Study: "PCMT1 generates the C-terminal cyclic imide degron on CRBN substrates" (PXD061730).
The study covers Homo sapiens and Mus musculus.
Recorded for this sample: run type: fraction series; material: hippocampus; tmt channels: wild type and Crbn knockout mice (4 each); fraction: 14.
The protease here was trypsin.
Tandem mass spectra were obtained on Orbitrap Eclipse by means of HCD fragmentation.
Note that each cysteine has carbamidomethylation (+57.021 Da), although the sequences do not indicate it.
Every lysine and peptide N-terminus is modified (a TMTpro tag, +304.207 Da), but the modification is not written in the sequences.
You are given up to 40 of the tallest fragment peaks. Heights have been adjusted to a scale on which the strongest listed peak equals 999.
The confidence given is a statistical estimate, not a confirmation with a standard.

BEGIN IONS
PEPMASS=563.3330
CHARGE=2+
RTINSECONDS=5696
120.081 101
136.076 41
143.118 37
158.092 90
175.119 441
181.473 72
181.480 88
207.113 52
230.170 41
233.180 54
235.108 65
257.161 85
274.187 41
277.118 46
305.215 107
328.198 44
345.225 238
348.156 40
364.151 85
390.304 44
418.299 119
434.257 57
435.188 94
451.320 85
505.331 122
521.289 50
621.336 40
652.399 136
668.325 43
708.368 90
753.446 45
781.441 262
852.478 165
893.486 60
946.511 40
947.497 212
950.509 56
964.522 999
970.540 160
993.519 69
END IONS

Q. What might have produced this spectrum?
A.
  LSFEAVR (0.99)

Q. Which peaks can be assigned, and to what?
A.
| m/z | ion |
|---|---|
| 120.081 | imm(F) |
| 158.092 | y1-NH3 |
| 175.119 | y1 |
| 207.113 | internal SF-CO |
| 235.108 | internal SF |
| 257.161 | y2-NH3 |
| 274.187 | y2 |
| 277.118 | internal FE |
| 305.215 | whole tag |
| 328.198 | y3-NH3 |
| 345.225 | y3 |
| 348.156 | internal FEA |
| 364.151 | internal SFE |
| 390.304 | a1 |
| 418.299 | b1 |
| 435.188 | internal SFEA |
| 505.331 | b2 |
| 621.336 | y5 |
| 652.399 | b3 |
| 708.368 | y6 |
| 753.446 | a4 |
| 781.441 | b4 |
| 852.478 | b5 |

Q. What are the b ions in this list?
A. b1, b2, b3, b4 and b5.

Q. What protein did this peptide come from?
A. Stromal interaction molecule 1 (STIM1, Q13586, Homo sapiens), residues 63 to 69 (shared; other genes: 1).